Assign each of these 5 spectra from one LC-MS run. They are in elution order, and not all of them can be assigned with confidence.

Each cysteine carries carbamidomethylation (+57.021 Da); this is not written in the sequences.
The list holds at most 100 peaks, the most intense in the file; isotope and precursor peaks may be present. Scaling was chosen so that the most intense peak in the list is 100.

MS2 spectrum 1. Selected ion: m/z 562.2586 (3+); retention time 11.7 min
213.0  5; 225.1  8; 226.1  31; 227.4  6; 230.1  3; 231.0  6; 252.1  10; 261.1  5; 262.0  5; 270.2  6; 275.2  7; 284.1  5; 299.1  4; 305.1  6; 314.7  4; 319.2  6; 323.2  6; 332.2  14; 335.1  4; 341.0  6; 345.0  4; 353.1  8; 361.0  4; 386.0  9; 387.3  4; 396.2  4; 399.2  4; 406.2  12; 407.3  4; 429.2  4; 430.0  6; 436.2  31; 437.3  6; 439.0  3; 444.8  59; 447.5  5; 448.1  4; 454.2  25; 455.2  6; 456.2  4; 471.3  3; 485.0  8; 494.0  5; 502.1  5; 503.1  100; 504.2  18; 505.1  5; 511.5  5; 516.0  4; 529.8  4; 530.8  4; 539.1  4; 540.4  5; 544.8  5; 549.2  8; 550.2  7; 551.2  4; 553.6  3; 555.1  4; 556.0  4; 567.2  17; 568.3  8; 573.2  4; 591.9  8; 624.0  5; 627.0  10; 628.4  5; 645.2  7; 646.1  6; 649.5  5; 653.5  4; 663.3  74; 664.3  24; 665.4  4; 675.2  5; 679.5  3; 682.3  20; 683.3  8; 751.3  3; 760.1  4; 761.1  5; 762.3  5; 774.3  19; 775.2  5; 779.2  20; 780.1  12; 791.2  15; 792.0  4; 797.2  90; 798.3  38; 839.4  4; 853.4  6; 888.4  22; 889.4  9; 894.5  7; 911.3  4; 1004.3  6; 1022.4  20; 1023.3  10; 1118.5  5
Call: TPSPSPPCSSSPSPSGR, 45%
Interpreted peaks: y5²⁺ 252.1, y3 319.2, y5 503.1, y5 13C 504.2, b6 567.2, b6 13C 568.3, b12²⁺ 591.9, y8 774.3, y8 13C 775.2, b9 911.3, y11 1118.5

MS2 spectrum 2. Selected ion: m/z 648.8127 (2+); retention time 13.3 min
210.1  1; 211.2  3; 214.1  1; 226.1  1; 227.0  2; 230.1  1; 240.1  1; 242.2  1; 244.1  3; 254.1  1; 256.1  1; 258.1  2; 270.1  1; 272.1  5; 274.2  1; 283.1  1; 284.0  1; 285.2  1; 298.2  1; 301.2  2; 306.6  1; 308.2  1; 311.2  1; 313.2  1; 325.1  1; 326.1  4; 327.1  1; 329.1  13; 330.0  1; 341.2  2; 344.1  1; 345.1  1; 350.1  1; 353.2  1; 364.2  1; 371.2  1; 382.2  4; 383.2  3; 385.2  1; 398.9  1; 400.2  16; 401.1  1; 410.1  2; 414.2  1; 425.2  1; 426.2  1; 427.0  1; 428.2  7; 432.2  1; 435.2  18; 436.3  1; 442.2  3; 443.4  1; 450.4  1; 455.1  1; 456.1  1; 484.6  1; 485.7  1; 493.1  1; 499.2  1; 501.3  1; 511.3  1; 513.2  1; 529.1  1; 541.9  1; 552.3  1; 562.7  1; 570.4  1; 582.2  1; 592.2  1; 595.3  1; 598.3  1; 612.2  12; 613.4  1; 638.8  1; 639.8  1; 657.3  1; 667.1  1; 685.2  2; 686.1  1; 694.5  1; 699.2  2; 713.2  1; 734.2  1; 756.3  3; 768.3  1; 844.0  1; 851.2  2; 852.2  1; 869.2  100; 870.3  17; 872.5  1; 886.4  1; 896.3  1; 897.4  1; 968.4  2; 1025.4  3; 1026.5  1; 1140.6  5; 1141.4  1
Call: EEAAPEQAAAGPR, 85%
Interpreted peaks: y2 272.1, y3 329.1, y4-H2O 382.2, y4 400.2, b11 1025.4, b11 13C 1026.5

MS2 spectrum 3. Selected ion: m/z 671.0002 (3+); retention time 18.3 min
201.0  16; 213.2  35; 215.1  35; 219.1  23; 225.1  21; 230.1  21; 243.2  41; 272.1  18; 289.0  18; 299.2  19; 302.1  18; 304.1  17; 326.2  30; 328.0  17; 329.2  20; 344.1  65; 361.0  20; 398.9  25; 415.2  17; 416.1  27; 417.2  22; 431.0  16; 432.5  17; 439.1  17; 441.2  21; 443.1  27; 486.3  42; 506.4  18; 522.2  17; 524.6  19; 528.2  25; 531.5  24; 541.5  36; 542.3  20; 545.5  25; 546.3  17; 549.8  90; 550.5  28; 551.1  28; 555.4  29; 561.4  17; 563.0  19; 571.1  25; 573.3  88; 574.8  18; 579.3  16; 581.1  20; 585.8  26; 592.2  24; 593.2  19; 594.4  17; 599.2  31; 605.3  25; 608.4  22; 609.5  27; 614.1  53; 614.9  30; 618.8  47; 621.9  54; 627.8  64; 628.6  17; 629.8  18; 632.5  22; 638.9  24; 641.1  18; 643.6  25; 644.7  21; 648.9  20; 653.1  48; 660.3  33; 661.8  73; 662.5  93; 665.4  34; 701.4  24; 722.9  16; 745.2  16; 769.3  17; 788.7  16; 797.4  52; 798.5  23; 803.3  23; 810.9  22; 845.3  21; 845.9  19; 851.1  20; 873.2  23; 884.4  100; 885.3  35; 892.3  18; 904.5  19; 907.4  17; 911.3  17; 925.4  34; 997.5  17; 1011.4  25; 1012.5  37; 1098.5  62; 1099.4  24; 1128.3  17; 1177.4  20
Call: AASGGAALASPGPGTGSGAPAGSGGK, 99%
Interpreted peaks: b3 230.1, b5 344.1, b6 415.2, b7 486.3, y7 573.3, y15²⁺ 579.3, b8 599.2, y16²⁺ 627.8, y9 701.4, y11 845.3, b24²⁺ 904.5, b12 911.3

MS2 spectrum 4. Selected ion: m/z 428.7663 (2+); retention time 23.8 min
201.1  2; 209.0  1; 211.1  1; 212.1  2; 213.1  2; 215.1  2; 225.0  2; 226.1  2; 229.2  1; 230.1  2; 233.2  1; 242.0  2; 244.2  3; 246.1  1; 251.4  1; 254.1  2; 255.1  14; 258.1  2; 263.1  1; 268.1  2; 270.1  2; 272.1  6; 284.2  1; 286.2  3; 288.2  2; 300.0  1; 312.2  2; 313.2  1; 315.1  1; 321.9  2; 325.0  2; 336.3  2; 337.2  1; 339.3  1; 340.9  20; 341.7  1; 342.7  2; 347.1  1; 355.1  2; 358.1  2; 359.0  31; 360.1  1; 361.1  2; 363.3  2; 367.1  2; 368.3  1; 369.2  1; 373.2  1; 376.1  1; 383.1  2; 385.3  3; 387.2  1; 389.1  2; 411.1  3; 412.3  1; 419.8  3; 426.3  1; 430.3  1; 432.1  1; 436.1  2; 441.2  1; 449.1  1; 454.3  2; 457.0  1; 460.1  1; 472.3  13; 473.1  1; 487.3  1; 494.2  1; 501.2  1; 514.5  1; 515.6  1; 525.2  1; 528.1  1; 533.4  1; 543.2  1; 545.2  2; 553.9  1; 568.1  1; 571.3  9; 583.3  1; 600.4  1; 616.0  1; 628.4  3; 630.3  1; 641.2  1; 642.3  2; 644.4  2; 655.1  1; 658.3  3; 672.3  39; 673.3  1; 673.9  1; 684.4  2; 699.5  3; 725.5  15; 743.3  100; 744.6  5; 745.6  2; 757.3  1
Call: VTIASLPR, 70% / EAALIALR, 5%
Interpreted peaks (top candidate): b2 201.1, y2-H2O 254.1, y2-NH3 255.1, y2 272.1, a3 286.2, prec-H2O²⁺ 419.8, y4 or b5 472.3

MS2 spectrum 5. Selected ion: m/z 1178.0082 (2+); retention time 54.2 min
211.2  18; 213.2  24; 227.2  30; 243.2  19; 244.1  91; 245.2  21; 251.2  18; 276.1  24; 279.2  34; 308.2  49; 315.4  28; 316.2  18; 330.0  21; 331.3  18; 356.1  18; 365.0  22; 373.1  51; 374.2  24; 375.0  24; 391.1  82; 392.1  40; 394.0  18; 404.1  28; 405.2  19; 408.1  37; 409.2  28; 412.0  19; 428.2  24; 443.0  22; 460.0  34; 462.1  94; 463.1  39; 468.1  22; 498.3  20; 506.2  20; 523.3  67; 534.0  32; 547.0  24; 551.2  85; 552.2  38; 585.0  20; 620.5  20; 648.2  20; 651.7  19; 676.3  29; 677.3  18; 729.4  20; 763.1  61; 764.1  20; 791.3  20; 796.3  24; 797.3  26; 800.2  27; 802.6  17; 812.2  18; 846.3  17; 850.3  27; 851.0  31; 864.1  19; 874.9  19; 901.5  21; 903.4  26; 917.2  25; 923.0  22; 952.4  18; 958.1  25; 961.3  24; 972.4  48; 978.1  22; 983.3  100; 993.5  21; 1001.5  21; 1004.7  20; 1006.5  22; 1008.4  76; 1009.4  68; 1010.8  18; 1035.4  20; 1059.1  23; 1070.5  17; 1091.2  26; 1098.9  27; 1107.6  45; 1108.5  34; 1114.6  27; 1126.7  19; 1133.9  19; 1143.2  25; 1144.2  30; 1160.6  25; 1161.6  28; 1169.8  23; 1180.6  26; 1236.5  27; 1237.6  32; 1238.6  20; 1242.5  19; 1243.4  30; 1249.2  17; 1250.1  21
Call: WGFCPDPTSAEVGCDTIWEK, 99%
Interpreted peaks: b2 244.1, y2 276.1, b3-H2O 373.1, b3 391.1, y3 462.1, y3 13C 463.1, b4 551.2, b4 13C 552.2, b5 648.2, y5 676.3, b6 763.1, b6 13C 764.1, y6 791.3, b8 961.3, y17²⁺ 983.3, y8 1008.4, y9 1107.6, y9 13C 1108.5, y10 1236.5

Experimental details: In terms of species, the sample is from Homo sapiens. Protein digestion was performed with trypsin. Mass spectrometer used: Orbitrap Fusion Lumos. MS2 resolution: low (0.5 m/z tolerance).